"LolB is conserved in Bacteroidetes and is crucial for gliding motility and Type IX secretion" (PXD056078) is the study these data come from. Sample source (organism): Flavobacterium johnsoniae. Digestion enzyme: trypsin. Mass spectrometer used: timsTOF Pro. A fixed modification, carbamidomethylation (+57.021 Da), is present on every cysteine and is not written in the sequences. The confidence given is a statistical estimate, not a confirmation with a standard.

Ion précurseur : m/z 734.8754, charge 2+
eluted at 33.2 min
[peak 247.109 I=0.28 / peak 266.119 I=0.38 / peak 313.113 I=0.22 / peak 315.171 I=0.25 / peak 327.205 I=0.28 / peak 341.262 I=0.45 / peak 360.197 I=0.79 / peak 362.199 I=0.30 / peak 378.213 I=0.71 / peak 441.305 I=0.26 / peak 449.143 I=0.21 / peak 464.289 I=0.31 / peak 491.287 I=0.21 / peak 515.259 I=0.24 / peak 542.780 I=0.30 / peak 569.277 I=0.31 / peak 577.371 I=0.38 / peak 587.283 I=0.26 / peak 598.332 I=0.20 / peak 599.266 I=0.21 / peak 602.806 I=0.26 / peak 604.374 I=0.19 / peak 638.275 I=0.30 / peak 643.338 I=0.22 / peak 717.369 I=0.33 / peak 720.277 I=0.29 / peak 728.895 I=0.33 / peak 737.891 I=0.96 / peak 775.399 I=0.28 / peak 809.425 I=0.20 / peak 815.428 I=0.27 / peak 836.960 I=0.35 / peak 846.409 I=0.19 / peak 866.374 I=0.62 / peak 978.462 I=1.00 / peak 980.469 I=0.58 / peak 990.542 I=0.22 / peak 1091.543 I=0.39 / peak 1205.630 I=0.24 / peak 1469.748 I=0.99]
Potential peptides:
1. YTLLLDYHSSEK: 0.90
Modified residues: none
Monoisotopic mass: 1467.7246 Da
Precursor mass error: +8.0 ppm
Intensity explained: 25%
Protein match: Transcriptional regulator, LacI family (SAMN05444388_12129, A0A1M5VYY9)
Residues: 217-228
Labelled peaks:
y8 978.462
b3-H2O 360.197
y9 1091.543
y5-H2O 569.277
b2-H2O 247.109
y5 587.283
y10(2+) 602.806
b4 491.287
b5 604.374